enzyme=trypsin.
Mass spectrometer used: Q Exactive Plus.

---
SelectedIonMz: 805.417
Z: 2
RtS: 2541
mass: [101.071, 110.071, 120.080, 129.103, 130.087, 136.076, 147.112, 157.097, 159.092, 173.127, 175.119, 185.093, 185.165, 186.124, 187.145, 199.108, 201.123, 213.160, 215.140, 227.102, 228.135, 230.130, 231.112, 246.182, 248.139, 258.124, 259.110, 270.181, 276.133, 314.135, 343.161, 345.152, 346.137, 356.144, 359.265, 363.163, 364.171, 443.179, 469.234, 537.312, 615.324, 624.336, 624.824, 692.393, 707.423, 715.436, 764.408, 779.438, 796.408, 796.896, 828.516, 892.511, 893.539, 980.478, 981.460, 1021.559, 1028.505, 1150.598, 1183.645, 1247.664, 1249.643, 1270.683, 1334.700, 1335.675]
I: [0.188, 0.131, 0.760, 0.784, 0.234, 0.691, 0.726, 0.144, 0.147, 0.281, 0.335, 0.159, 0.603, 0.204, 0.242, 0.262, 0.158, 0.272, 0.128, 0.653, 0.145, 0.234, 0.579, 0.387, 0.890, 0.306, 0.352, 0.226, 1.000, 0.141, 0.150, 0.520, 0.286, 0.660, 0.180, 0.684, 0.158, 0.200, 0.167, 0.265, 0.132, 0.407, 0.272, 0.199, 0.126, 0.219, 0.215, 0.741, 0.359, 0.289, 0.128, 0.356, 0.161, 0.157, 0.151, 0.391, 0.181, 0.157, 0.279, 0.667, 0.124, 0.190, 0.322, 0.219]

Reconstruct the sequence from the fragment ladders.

The neutral mass calculated from the precursor m/z 805.417 and charge 2+ is 1608.819 Da.

The y-ion series, read from the C-terminus, with a start of 19.018 (water plus a proton):
y1 147.112: +128.094 = K
y2 246.182: +99.070 = V
y3 359.265: +113.083 = L/I
y 692.393: +333.128 = a gap, perhaps F + W, or M(+15.99) + W
y 779.438: +87.045 = S
y 892.511: +113.073 = L/I
y 1021.559: +129.048 = E
y 1150.598: +129.039 = E
y 1247.664: +97.066 = P
y 1334.700: +87.036 = S
Mass difference, last y ion to MH+: 275.13 = a gap, perhaps F + Q, or K + M(+15.99)

Here is the b series, read from the N-terminus and starting from a proton (1.007):
b2 276.133: +275.126 = a gap, perhaps F + Q, or K + M(+15.99)
b3 363.163: +87.030 = S

Result: (275.126 Da)SPEELS(333.128 Da)LVK, incomplete where a mass is shown. Mass does not tell L from I, so L stands for either.

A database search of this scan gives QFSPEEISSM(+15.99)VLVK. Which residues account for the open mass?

QF accounts for the 275.126 gap (calc. 275.127).
SM(+15.99)V accounts for the 333.128 gap (calc. 333.136).
Total: 1608.807 Da calculated, 1608.819 Da from the precursor.

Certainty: secure
Peak identities:
mz,ion
147.112,y1
246.182,y2
359.265,y3
692.393,y6
779.438,y7
892.511,y8
1021.559,y9
1150.598,y10
1247.664,y11
624.336,y11^2
1334.700,y12
276.133,b2
363.163,b3
129.103,y1-H2O
130.087,y1-NH3
715.436,y7-CH4SO
828.516,y8-CH4SO
615.324,y11-H2O^2
1270.683,y12-CH4SO
258.124,b2-H2O
259.110,b2-NH3
345.152,b3-H2O
346.137,b3-NH3
101.071,a1
248.139,a2
796.408,p-H2O^2
796.896,p-NH3^2
157.097,internal SP-CO
173.127,internal IS-CO
185.093,internal SP
185.165,internal VL-CO
199.108,internal PE-CO
201.123,internal IS
213.160,internal VL
227.102,internal PE
314.135,internal SPE
356.144,internal PEE
443.179,internal SPEE
120.080,imm. F